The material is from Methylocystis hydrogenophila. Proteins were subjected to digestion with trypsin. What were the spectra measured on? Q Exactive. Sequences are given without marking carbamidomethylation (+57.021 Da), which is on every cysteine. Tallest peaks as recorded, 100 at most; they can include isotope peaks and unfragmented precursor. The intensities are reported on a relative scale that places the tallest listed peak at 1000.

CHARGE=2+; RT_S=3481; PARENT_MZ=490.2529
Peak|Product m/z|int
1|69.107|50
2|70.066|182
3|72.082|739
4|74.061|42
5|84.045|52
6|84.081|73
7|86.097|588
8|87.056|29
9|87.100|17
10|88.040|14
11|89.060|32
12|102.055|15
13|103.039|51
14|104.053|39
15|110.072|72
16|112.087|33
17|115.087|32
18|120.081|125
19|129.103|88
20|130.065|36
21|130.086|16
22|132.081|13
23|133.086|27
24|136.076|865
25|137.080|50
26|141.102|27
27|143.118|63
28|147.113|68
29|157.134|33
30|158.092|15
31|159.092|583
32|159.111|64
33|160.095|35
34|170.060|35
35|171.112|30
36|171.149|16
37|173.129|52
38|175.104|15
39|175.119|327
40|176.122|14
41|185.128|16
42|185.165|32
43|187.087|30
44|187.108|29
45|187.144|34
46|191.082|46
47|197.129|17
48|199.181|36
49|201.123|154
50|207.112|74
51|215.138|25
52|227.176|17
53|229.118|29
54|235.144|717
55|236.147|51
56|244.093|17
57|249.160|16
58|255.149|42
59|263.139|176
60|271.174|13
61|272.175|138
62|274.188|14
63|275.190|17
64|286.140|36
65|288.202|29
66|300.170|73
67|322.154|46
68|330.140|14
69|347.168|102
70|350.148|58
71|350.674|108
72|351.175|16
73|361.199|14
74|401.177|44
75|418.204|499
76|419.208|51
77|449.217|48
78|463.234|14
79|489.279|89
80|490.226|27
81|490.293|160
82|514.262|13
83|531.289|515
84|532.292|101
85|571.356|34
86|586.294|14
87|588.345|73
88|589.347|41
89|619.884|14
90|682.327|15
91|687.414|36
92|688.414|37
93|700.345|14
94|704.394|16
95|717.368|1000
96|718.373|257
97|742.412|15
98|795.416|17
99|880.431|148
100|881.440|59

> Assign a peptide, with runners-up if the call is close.
VYWLAGDR
Confidence: 99%

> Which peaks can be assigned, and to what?
y6 717.368
immonium Y 136.076
immonium V 72.082
a2 235.144
immonium L/I 86.097
immonium W 159.092
y5 531.289
y4 418.204
y1 175.119
y6 isotope 718.373
b2 263.139
y7 880.431
internal WL-CO 272.175
y6-NH3 2+ 350.674
y3 347.168
y5 isotope 532.292
internal WL 300.170
y7 isotope 881.440
internal YW 350.148
a2 isotope 236.147
y4 isotope 419.208
immonium Y isotope 137.080
b3 449.217
internal YW-CO 322.154
y4-NH3 401.177
immonium W isotope 160.095
immonium R-NH3 112.087
internal LA-CO 157.134
internal AGD 244.093
immonium L/I isotope 87.100
y6-NH3 2+ isotope 351.175
internal LA 185.128
y1-NH3 158.092
y3-NH3 330.140
immonium D 88.040
y1 isotope 176.122
internal YWL 463.234
y6-NH3 700.345
y5-NH3 514.262

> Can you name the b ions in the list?
b2 and b3.

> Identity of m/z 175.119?
The m/z 175.119 peak is y1, meaning the last residue (R), charge 1+.

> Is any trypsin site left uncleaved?
Zero missed sites.